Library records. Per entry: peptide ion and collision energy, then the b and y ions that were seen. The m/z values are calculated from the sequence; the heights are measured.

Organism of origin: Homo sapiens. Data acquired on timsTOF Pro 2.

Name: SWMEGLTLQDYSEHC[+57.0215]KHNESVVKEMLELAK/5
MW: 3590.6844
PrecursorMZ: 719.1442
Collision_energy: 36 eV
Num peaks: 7
573.361 62 y5+
591.223 73 b5+
704.401 100 y6+
805.355 11 b7+
813.930 85 y14++
961.539 72 y8+
1134.559 11 y19++

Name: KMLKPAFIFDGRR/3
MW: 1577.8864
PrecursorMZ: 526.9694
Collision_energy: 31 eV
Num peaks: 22
194.624 34 y3++
260.143 27 b2+
373.227 68 b3+
388.242 35 y3+
408.744 45 b7++
455.748 41 y7++
465.286 26 b8++
491.267 36 y8++
501.322 25 b4+
503.268 42 y4+
539.793 93 y9++
596.333 38 b10++
603.841 47 y10++
650.337 32 y5+
660.383 68 y11++
669.412 16 b6+
725.903 100 y12++
816.480 15 b7+
910.489 20 y7+
929.564 17 b8+
1078.579 20 y9+
1191.659 9 b10+

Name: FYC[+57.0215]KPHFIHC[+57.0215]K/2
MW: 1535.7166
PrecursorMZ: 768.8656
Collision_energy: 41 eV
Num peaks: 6
444.202 100 y3+
557.286 58 y4+
833.376 79 b6+
938.466 76 y7+
1226.592 60 y9+
1230.588 64 b9+

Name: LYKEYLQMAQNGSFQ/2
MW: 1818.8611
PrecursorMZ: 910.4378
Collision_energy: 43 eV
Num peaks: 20
294.145 64 y2+
438.198 57 y4+
534.292 100 b4+
552.241 55 y5+
680.300 52 y6+
697.356 61 b5+
751.337 43 y7+
810.440 27 b6+
882.377 28 y8+
938.498 34 b7+
1010.436 91 y9+
1069.539 48 b8+
1123.520 44 y10+
1140.576 15 b9+
1268.634 11 b10+
1382.677 33 b11+
1415.626 31 y12+
1439.699 14 b12+
1526.731 66 b13+
1673.799 19 b14+

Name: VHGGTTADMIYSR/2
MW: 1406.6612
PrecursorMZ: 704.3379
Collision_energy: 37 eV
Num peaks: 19
237.135 52 b2+
294.156 71 b3+
351.178 60 b4+
425.214 72 y3+
452.225 34 b5+
553.273 63 b6+
624.310 62 b7+
669.339 100 y5+
739.337 67 b8+
784.366 22 y6+
855.403 10 y7+
870.377 24 b9+
956.451 54 y8+
983.461 15 b10+
1057.498 26 y9+
1114.520 9 y10+
1146.525 48 b11+
1171.541 79 y11+
1308.600 39 y12+

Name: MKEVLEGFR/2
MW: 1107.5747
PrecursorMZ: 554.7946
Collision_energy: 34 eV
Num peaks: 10
260.143 26 b2+
379.209 88 y3+
389.185 62 b3+
488.254 22 b4+
508.251 37 y4+
601.338 26 b5+
621.336 37 y5+
720.404 77 y6+
849.446 100 y7+
977.541 35 y8+

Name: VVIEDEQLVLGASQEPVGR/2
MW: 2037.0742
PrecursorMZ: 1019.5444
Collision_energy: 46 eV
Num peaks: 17
428.262 39 y4+
441.271 61 b4+
556.298 9 b5+
685.340 54 b6+
685.363 44 y6+
772.395 81 y7+
813.399 54 b7+
843.432 37 y8+
900.453 100 y9+
926.483 46 b8+
1013.537 46 y10+
1025.551 17 b9+
1112.606 20 y11+
1138.635 25 b10+
1195.657 8 b11+
1353.726 20 b13+
1482.791 41 y14+

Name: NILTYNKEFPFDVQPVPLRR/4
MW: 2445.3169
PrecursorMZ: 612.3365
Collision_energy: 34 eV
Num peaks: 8
540.320 100 y9++
662.380 51 y11++
735.914 35 y12++
800.436 68 y13++
921.505 46 y15++
964.605 28 y8+
976.510 13 b8+
1003.036 63 y16++

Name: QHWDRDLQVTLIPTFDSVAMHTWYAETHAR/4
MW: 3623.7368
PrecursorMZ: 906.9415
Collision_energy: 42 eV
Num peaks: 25
362.170 86 b5++
540.255 85 b8++
589.789 51 b9++
640.313 100 b10++
684.342 15 y6+
696.855 41 b11++
737.338 93 y12++
753.397 92 b12++
786.872 40 y13++
847.406 30 y7+
887.902 51 y15++
951.443 34 b7+
961.436 50 y16++
1011.960 42 y17++
1033.485 28 y8+
1060.486 91 y18++
1079.502 32 b8+
1117.028 33 y19++
1134.533 50 y9+
1224.094 73 y21++
1271.592 43 y10+
1279.618 6 b10+
1392.702 14 b11+
1473.669 22 y12+
1505.786 33 b12+

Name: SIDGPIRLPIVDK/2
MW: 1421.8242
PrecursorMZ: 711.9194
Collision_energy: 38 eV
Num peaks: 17
201.123 43 b2+
262.140 42 y2+
316.150 34 b3+
361.208 26 y3+
373.172 77 b4+
571.345 58 y5+
684.429 100 y6+
739.410 35 b7+
840.530 24 y7+
852.494 40 b8+
949.547 6 b9+
1050.667 34 y9+
1062.631 18 b10+
1107.688 27 y10+
1161.699 37 b11+
1222.715 18 y11+
1276.726 19 b12+

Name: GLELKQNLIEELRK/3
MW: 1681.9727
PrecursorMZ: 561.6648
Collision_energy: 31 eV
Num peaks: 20
300.155 33 b3+
303.214 37 y2+
413.239 52 b4+
416.298 56 y3+
448.764 77 b8++
541.334 31 b5+
545.341 41 y4+
571.830 45 y9++
669.393 63 b6+
674.383 70 y5+
692.420 51 y11++
756.941 53 y12++
783.436 40 b7+
787.467 100 y6+
896.520 98 b8+
900.551 40 y7+
1009.604 26 b9+
1014.594 37 y8+
1138.647 28 b10+
1142.653 38 y9+

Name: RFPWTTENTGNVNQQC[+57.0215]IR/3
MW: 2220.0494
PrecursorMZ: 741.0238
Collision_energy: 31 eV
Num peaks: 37
288.203 19 y2+
304.177 20 b2+
352.679 30 y5++
448.234 59 y3+
459.235 60 y7++
459.727 35 b7++
516.256 32 y8++
544.767 33 y9++
567.272 61 b9++
576.292 47 y4+
587.309 25 b4+
595.291 27 y10++
595.783 22 b10++
652.312 21 y11++
652.805 45 b11++
688.357 20 b5+
702.339 43 b12++
704.351 47 y5+
759.360 18 b13++
789.404 27 b6+
817.881 23 y14++
818.394 100 y6+
823.390 23 b14++
887.419 22 b15++
917.462 45 y7+
918.447 32 b7+
959.447 32 y16++
1023.976 19 b17++
1031.505 33 y8+
1032.490 23 b8+
1088.527 14 y9+
1133.537 14 b9+
1189.574 22 y10+
1190.559 21 b10+
1303.617 8 y11+
1304.602 17 b11+
1517.713 13 b13+